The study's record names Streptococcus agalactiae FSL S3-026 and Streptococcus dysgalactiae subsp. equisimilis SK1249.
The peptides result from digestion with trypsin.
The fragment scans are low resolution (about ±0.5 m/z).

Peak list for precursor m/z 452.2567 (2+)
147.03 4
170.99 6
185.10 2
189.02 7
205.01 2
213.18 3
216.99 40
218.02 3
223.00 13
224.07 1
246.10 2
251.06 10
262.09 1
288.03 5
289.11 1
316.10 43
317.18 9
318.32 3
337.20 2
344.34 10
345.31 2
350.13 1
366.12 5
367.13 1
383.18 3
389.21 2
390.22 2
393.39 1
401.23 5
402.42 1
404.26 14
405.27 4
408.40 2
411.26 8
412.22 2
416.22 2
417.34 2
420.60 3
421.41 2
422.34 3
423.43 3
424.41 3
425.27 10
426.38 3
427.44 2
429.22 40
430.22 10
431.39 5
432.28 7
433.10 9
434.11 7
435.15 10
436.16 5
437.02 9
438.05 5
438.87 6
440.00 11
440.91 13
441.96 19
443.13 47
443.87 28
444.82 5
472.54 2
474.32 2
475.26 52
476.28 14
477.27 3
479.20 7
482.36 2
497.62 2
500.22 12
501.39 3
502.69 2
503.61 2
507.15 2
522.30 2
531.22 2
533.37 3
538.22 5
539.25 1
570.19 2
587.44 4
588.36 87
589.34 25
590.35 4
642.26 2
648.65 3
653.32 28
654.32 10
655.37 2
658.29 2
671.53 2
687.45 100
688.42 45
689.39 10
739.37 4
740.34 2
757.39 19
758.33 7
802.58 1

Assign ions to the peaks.
| m/z | ion |
|---|---|
| 147.03 | y(1) |
| 246.10 | y(2) |
| 317.18 | y(3) |
| 404.26 | y(4) |
| 475.26 | y(5) |
| 588.36 | y(6) |
| 687.45 | y(7) |
| 344.34 | y(7)^2 |
| 216.99 | b(2) |
| 316.10 | b(3) |
| 429.22 | b(4) |
| 500.22 | b(5) |
| 658.29 | b(7) |
| 757.39 | b(8) |
| 411.26 | b(4)-H2O |
| 739.37 | b(8)-H2O |
| 189.02 | a(2) |
| 401.23 | a(4) |
| 443.13 | parent-H2O^2 |
| 405.27 | y(4) M+1 |
| 412.22 | b(4)-H2O M+1 |
| 430.22 | b(4) M+1 |
| 476.28 | y(5) M+1 |
| 501.39 | b(5) M+1 |
| 589.34 | y(6) M+1 |
| 688.42 | y(7) M+1 |
| 740.34 | b(8)-H2O M+1 |
| 758.33 | b(8) M+1 |

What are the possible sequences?
TDVIASAVK
Certainty: probable

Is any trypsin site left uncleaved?
No missed cleavages.

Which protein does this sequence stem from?
Pyruvate kinase (pyk, A0A0E1EMP6, Streptococcus agalactiae), residues 384 to 392; number of other genes with the same peptide: 1.

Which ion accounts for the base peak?
The peak at m/z 687.45 is the ion y(7), which here means the last 7 residues (VIASAVK), charge 1+.